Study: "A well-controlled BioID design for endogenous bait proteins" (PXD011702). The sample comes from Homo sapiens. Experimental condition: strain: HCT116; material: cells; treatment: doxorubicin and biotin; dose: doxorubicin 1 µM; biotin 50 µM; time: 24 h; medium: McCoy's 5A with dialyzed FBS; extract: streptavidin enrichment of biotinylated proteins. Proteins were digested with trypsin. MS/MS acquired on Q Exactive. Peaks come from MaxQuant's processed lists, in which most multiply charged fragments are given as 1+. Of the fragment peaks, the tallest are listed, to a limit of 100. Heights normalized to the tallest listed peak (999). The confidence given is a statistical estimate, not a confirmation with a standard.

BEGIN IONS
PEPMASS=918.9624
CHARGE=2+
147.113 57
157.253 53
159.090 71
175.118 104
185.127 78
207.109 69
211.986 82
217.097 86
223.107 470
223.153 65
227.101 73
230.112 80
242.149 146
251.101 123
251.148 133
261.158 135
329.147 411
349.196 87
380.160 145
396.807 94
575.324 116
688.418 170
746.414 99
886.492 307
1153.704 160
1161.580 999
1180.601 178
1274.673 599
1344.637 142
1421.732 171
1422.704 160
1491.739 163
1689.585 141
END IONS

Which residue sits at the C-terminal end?
Phenylalanine, symbol F.

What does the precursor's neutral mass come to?
1835.910 Da = 2 × (m/z − 1.00728).

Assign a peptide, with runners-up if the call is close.
HLPNLLDETQIFSYF, probability 0.99

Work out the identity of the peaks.
223.11 SY-CO internal
223.15 a2+
230.11 TQ internal
242.15 QI internal
251.10 SY internal
251.15 b2+
261.16 IF internal
329.15 y2+
575.32 b5+
1161.58 b10+
1274.67 b11+
1421.73 b12+
1491.74 b13-NH3+

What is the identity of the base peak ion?
The peak at m/z 1161.580 is b10+: the first 10 residues (HLPNLLDETQ), charge 1+.

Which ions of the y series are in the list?
y2.

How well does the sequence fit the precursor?
theoretical_mz=918.9620; error=+0.5 ppm.